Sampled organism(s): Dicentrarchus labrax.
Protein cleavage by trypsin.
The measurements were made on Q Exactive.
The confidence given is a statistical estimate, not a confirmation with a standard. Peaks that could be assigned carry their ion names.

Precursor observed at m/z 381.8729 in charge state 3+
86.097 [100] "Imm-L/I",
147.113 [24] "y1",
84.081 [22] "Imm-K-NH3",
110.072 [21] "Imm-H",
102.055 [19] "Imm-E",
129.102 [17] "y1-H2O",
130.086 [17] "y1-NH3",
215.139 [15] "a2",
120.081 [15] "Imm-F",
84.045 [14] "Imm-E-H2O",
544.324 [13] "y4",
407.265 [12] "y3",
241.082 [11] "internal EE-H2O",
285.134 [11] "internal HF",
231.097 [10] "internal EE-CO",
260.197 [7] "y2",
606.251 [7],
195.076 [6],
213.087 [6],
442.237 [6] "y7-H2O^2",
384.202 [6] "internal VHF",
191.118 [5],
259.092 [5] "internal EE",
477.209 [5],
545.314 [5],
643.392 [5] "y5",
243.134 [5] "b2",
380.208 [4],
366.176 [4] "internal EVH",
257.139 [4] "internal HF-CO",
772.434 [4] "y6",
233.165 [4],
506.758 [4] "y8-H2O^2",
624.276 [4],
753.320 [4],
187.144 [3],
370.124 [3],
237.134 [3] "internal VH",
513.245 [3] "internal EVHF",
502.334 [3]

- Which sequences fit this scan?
  LEEEVHFLK
Assignment confidence: very high

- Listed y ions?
  y1, y2, y3, y4, y5 and y6.

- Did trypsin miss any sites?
  No missed cleavages.

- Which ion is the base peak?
  m/z 86.097 is assigned as Imm-L/I, that is, the immonium ion of leucine or isoleucine.

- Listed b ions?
  b2.